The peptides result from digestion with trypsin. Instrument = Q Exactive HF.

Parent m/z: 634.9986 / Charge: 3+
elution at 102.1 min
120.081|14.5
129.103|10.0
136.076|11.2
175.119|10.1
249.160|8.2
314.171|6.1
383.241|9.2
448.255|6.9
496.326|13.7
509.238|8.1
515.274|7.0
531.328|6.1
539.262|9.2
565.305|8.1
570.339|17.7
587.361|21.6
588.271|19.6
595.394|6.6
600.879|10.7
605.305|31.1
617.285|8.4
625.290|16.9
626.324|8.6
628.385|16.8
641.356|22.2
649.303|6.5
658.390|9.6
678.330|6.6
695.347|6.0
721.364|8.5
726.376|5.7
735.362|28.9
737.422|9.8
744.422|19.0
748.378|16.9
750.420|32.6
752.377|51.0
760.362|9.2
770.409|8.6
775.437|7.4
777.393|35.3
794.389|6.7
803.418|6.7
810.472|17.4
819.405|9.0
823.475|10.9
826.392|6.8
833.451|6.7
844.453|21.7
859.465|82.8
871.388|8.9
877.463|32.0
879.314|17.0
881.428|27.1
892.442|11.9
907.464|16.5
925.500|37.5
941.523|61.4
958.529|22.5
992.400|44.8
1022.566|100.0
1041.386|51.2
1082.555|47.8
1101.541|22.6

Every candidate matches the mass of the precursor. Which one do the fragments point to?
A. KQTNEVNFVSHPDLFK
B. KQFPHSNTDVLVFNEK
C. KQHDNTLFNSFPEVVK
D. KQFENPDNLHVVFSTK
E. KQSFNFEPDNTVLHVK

Best fit: E
The number of matched b and y ions is 0 for A, 0 for B, 1 for C, 0 for D and 9 for E.

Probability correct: 99%
Fragment ions: 1022.566 -> y9, 752.377 -> b6, 925.500 -> y8, 605.305 -> b5, 881.428 -> b7, 588.271 -> b5-NH3, 810.472 -> y7, 120.081 -> immonium F, 496.326 -> y4, 129.103 -> y1-H2O, 383.241 -> y3, 595.394 -> y5